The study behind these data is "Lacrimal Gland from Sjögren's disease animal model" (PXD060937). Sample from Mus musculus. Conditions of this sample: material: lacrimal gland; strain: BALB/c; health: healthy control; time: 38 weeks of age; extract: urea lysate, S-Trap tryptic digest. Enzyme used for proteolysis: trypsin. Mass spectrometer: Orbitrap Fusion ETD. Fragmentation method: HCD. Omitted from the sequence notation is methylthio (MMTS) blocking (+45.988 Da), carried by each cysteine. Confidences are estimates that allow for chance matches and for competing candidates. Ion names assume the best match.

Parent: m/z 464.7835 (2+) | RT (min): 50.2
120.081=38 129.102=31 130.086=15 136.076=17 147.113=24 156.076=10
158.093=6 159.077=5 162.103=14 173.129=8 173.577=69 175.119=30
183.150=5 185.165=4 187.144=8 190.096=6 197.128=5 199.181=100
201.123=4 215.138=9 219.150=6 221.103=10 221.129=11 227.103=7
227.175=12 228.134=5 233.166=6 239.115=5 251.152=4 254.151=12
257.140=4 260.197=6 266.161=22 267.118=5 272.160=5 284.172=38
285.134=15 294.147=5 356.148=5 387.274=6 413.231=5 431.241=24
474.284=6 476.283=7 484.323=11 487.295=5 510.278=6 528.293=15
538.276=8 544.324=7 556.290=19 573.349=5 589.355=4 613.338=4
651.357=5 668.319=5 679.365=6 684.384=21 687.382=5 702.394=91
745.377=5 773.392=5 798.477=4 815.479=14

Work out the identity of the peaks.
| m/z | ion |
|---|---|
| 147.113 | y1 |
| 284.172 | y2 |
| 431.241 | y3 |
| 544.324 | y4 |
| 702.394 | y6 |
| 815.479 | y7 |
| 227.175 | b2 |
| 129.102 | y1-H2O |
| 130.086 | y1-NH3 |
| 266.161 | y2-H2O |
| 413.231 | y3-H2O |
| 684.384 | y6-H2O |
| 199.181 | a2 |
| 159.077 | internal-GT |
| 187.144 | internal-TI-CO |
| 197.128 | internal-TI-H2O |
| 215.138 | internal-TI |
| 254.151 | internal-IGT-H2O |
| 257.140 | internal-FH-CO |
| 272.160 | internal-IGT |
| 285.134 | internal-FH |
| 120.081 | F immonium |

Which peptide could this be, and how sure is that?
LIGTIFHK
Match confidence: 99%

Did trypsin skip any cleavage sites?
The peptide contains none.

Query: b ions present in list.
b2.